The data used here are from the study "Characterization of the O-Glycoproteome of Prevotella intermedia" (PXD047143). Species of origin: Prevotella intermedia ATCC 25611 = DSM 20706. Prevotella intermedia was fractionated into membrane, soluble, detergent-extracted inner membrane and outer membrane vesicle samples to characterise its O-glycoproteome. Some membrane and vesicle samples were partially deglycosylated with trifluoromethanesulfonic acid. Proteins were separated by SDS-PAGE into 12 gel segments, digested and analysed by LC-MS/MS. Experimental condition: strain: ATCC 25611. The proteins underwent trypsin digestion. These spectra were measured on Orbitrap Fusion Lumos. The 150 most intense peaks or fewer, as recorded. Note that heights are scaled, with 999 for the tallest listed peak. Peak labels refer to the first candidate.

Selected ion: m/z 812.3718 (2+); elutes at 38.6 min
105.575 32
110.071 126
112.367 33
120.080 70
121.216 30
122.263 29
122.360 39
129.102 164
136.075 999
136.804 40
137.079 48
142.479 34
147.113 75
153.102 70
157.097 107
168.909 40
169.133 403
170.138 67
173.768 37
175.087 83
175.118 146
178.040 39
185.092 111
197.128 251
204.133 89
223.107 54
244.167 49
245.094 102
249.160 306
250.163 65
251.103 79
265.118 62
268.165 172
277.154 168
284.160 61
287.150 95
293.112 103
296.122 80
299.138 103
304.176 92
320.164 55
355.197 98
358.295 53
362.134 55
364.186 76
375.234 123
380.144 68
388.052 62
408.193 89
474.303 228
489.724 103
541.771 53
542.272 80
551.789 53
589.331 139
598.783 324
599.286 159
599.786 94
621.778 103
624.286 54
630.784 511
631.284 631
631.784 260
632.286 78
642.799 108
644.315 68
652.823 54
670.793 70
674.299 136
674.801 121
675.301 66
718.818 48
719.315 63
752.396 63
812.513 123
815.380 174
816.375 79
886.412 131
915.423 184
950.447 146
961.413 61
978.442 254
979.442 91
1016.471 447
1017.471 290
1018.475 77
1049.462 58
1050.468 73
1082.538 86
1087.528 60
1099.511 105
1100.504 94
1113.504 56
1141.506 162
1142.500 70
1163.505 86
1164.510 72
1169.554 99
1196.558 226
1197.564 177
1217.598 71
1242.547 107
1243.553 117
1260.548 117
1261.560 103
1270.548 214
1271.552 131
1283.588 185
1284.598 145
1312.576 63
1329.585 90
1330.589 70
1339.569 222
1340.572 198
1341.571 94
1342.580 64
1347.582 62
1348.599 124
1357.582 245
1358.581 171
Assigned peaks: 136.075 is imm Y, 137.079 is imm Y iso1, 175.118 is y1, 249.160 is a2, 250.163 is a2 iso1, 277.154 is b2, 364.186 is b3, 375.234 is y3, 474.303 is y4, 589.331 is y5, 598.783 is y10-CH4SO++, 599.286 is y10-CH4SO++ iso1, 599.786 is y10-CH4SO++ iso2, 621.778 is y10-H2O++, 630.784 is y10++, 631.284 is y10++ iso1, 631.784 is y10++ iso2, 632.286 is y10++ iso3, 674.299 is y11++, 674.801 is y11++ iso1, 675.301 is y11++ iso2, 752.396 is y6, 915.423 is y7, 1016.471 is y8, 1017.471 is y8 iso1, 1018.475 is y8 iso2, 1099.511 is y9-CH4SO, 1163.505 is y9, 1164.510 is y9 iso1, 1196.558 is y10-CH4SO, 1197.564 is y10-CH4SO iso1, 1242.547 is y10-H2O, 1243.553 is y10-H2O iso1, 1260.548 is y10, 1261.560 is y10 iso1, 1283.588 is y11-CH4SO, 1284.598 is y11-CH4SO iso1, 1329.585 is y11-H2O, 1330.589 is y11-H2O iso1, 1347.582 is y11
Best hit: LYSPM[Oxidation]TM[Dioxidation]YDVSIR
Assignment confidence: 0.90
Mods: oxidation on M5 and dioxidation on M7 | Elemental formula: C70H110N16O24S2 | Calculated mass: 1622.7320 Da | Precursor mass error: -1.8 ppm | Matched intensity: 49% | Bond coverage: 10 of 12 | Neutral mass: 1622.729 Da